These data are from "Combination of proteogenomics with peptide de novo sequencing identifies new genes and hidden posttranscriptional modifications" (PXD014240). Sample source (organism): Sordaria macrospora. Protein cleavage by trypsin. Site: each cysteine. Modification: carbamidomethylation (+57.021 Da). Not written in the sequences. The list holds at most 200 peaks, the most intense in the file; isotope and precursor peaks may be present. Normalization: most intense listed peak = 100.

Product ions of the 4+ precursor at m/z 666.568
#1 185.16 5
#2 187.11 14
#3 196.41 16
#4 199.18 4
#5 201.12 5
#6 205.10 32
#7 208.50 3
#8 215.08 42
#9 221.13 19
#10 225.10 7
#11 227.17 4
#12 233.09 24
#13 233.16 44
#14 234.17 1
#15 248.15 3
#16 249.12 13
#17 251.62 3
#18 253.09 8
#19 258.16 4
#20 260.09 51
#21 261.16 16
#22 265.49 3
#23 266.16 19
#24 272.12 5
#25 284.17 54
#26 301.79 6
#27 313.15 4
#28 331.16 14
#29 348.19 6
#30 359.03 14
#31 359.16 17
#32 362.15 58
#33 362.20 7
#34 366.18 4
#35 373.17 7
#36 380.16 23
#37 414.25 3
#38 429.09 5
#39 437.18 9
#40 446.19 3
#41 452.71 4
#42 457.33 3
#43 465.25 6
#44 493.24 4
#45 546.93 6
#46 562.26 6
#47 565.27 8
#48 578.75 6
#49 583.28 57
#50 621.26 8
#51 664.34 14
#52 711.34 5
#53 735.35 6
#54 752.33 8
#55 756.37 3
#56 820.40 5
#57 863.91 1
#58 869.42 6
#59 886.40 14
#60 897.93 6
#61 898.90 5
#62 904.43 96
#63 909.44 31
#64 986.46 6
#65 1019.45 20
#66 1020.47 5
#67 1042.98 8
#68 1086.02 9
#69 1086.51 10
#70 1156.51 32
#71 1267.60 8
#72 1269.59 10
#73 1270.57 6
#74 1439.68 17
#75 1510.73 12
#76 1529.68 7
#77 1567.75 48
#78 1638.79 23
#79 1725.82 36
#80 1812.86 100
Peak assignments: 284.17: y2 +HK, 583.28: y5 +PSD, 904.43: y8 +PSH, 452.71: y8++, 1019.45: y9 +D, 1156.51: y10 +H, 578.75: y10++, 1269.59: y11 +L, 1439.68: y13 +GL, 1510.73: y14 +A, 1567.75: y15 +G, 1638.79: y16 +A, 546.93: y16+++, 1725.82: y17 +S, 1812.86: y18 +S, 1086.02: y22++, 233.09: b2 +MT, 380.16: b3 +F, 493.24: b4 +L, 752.33: b7 +SGD, 266.16: y2-H2O, 565.27: y5-H2O, 886.40: y8-H2O, 711.34: y13-H2O++, 897.93: y18-H2O++, 215.08: b2-H2O, 362.15: b3-H2O, 562.26: b5-H2O, 205.10: a2, 465.25: a4, 187.11: int VS, 199.18: int LL-CO, 201.12: int LS, 221.13: int TF-CO, 225.10: int SH, 227.17: int LL, 233.16: int FL-CO, 249.12: int TF, 253.09: int HD, 260.09: int SGD, 261.16: int FL, 272.12: int GDV, 348.19: int FLS, 359.16: int SGDV, 366.18: int LHD, 373.17: int LSGD, 437.18: int HDPS, 621.26: int PSHPSD, 234.17: int FL-CO isotope, 1086.51: y22++ isotope
Matches:
#1 MTFLSGDVSSAGAGLLHDPSHPSDHK [0.99]
PTMs: none
Intensity explained: 83%
Bond coverage: 16 of 25
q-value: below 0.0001
Taxon: Sordaria macrospora
Order taken from the database: M1-T2, S5-D7, G14-L15, P19-H21, P22-D24, H25-K26